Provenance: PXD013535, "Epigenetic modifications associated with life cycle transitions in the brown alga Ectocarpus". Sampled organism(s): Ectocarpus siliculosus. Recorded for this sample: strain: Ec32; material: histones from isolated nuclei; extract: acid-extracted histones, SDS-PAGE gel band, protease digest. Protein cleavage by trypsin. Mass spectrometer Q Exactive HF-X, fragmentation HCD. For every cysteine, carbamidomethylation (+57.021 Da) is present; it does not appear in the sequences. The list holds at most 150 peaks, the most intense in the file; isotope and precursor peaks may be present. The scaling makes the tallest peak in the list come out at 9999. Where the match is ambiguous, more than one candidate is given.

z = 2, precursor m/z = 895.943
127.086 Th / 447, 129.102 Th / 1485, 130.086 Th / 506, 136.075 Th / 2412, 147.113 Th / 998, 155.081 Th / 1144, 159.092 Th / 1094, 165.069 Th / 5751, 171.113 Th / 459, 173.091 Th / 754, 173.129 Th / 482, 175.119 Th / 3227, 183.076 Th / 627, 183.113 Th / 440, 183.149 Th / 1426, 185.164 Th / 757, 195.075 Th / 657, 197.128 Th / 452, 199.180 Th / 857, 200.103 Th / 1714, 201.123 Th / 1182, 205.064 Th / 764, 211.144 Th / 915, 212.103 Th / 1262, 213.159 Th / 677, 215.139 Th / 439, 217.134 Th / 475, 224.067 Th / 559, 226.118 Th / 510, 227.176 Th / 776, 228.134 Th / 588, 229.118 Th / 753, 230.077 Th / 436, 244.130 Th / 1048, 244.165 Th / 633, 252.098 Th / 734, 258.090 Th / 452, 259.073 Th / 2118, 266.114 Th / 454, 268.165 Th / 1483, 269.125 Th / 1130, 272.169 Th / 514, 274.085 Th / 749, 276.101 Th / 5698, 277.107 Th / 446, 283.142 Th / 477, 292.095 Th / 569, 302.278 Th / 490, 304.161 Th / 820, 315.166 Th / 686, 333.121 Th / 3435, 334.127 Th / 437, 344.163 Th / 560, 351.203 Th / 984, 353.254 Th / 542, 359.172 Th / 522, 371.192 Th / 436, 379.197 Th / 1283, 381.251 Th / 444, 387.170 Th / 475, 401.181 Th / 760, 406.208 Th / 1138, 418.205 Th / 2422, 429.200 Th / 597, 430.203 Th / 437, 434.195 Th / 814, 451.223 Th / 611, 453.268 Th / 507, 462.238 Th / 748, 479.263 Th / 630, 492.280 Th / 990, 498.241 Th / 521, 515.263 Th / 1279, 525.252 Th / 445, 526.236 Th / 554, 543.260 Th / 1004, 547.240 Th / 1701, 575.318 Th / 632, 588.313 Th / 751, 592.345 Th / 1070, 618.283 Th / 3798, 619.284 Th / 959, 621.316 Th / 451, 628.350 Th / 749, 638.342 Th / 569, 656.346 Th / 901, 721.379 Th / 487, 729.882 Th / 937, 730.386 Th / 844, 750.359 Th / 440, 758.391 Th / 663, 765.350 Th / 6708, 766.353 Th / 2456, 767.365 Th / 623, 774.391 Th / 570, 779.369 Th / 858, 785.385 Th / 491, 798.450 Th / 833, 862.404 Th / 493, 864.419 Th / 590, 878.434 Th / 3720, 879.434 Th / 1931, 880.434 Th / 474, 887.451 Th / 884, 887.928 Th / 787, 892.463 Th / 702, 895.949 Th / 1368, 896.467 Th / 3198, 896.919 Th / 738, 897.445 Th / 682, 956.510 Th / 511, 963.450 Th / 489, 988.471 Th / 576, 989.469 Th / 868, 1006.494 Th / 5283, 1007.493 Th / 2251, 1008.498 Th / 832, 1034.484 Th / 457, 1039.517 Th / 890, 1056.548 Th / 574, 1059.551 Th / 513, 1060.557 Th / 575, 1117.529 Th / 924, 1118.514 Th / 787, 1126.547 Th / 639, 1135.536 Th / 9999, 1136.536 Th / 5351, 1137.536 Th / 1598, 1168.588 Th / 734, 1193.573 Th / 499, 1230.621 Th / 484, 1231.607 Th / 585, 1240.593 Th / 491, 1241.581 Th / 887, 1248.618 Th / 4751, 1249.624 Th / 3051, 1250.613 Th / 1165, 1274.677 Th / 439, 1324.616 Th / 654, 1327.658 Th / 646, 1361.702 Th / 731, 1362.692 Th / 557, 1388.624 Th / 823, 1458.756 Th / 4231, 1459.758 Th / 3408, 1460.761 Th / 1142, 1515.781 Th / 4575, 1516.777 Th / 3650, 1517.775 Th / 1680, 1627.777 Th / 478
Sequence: M(+15.99)QGPLLEQIFAENER (confidence 99%)
Matched intensity: 63%; Cleavages seen: 13 of 14; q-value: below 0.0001; Species: Ectocarpus siliculosus; Order not fixed by the main ion series: M1-Q2
Peak identities:
127.086,int. GP-CO
155.081,int. GP
175.119,y1
183.149,int. PL-CO
199.180,int. LL-CO
211.144,int. PL
212.103,b2-CH4SO
227.176,int. LL
258.090,b2-H2O
259.073,b2-NH3
268.165,int. GPL
269.125,b3-CH4SO
276.101,b2
277.107,b2 isotope
283.142,int. QGP
304.161,y2
333.121,b3
334.127,b3 isotope
371.192,int. LEQ
381.251,int. GPLL
401.181,y3-NH3
418.205,y3
453.268,int. PLLE
479.263,b5-CH4SO
515.263,a5
525.252,b5-H2O
526.236,b5-NH3
543.260,b5
547.240,y4
592.345,b6-CH4SO
618.283,y5
619.284,y5 isotope
628.350,a6
656.346,b6
729.882,y12 2+
730.386,y12 2+ isotope
758.391,y13 2+
765.350,y6
766.353,y6 isotope
785.385,b7
878.434,y7
879.434,y7 isotope
880.434,y7 2nd isotope
989.469,y8-NH3
1006.494,y8
1007.493,y8 isotope
1008.498,y8 2nd isotope
1117.529,y9-H2O
1118.514,y9-NH3
1135.536,y9
1136.536,y9 isotope
1137.536,y9 2nd isotope
1248.618,y10
1249.624,y10 isotope
1361.702,y11
1458.756,y12
1459.758,y12 isotope
1460.761,y12 2nd isotope
1515.781,y13
1516.777,y13 isotope
1517.775,y13 2nd isotope